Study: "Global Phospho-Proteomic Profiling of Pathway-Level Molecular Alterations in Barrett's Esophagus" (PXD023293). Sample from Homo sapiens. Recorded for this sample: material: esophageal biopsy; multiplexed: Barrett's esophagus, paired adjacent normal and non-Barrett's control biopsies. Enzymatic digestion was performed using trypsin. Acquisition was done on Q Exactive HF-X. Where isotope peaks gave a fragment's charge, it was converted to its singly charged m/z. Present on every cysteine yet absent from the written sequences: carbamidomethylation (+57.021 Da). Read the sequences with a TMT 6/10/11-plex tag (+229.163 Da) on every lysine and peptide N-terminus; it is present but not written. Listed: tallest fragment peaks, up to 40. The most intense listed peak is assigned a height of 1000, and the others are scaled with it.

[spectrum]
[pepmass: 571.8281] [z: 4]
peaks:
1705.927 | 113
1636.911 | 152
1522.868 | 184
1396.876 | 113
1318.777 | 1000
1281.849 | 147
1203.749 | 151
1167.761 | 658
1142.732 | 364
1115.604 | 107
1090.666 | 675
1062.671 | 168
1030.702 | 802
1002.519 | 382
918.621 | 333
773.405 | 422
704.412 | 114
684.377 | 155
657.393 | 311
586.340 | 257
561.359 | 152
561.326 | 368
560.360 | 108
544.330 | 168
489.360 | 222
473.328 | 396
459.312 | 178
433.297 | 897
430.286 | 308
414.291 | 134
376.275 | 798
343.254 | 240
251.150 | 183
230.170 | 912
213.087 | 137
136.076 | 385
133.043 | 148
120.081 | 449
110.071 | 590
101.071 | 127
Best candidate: LQDFKLDFGNSQGK
Confidence: 0.99
Other candidates: none in contention
Mods: only the fixed ones; Molecular formula: C95[13C]12H169N22[15N]3O29; Precursor error: +0.1 ppm; Matched intensity: 48%; Bonds covered: 10 of 13; From protein: Gamma-glutamylcyclotransferase (GGCT, O75223); Location: 46-59
Peak labels: 376.275 -> y1, 433.297 -> y2, 561.359 -> y3, 343.254 -> b1, 586.340 -> b3, 1090.666 -> b5, 1203.749 -> b6, 1318.777 -> b7, 1522.868 -> b9, 1636.911 -> b10, 544.330 -> y3-NH3, 1705.927 -> b11-H2O, 1062.671 -> a5, 101.071 -> immonium Q, 120.081 -> immonium F, 230.170 -> intact tag